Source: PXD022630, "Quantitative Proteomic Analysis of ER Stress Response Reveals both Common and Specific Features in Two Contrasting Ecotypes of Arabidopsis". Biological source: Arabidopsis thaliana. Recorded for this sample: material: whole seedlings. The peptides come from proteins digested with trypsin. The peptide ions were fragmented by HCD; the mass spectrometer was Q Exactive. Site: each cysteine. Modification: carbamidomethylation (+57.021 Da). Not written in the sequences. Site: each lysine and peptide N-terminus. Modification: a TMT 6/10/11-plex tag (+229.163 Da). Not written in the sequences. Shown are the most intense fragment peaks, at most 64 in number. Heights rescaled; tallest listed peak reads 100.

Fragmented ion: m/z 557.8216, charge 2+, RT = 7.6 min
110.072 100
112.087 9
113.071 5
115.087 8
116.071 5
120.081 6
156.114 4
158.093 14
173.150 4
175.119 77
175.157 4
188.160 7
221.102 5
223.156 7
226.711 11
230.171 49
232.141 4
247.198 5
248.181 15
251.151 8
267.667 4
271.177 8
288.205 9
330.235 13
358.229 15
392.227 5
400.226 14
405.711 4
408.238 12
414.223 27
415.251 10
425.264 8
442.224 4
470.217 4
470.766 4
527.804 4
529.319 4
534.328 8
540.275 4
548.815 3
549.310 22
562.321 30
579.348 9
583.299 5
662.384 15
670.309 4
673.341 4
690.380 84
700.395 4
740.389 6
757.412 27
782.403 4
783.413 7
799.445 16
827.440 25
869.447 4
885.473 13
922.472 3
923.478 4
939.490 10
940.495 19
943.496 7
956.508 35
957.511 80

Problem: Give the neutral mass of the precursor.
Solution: Evaluating 2 × (m/z − 1.00728) gives 1113.629 Da.

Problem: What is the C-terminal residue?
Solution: Arginine, i.e. R.

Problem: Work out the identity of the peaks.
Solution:
  175.119 y_1
  288.205 y_2
  425.264 y_3
  700.395 y_5
  757.412 y_6
  358.229 b_1
  415.251 b_2
  562.321 b_3
  690.380 b_4
  827.440 b_5
  414.223 b_5(2+)
  470.766 b_6(2+)
  158.093 y_1-NH3
  271.177 y_2-NH3
  408.238 y_3-NH3
  740.389 y_6-NH3
  405.711 b_5-NH3(2+)
  330.235 a_1
  534.328 a_3
  662.384 a_4
  799.445 a_5
  548.815 prec-H2O(2+)
  549.310 prec-NH3(2+)
  223.156 int(HL-CO)
  251.151 int(HL)
  470.217 int(GFQH)
  110.072 imm. H
  112.087 imm. R-NH3
  120.081 imm. F
  230.171 cleaved tag

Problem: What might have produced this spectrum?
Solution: QGFQHLR (0.90)

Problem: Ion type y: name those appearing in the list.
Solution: y1, y2, y3, y5 and y6.

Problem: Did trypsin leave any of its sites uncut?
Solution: There are none.

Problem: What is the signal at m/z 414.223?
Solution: The identity of the m/z 414.223 peak is b_5(2+): the first 5 residues (QGFQH), charge 2+.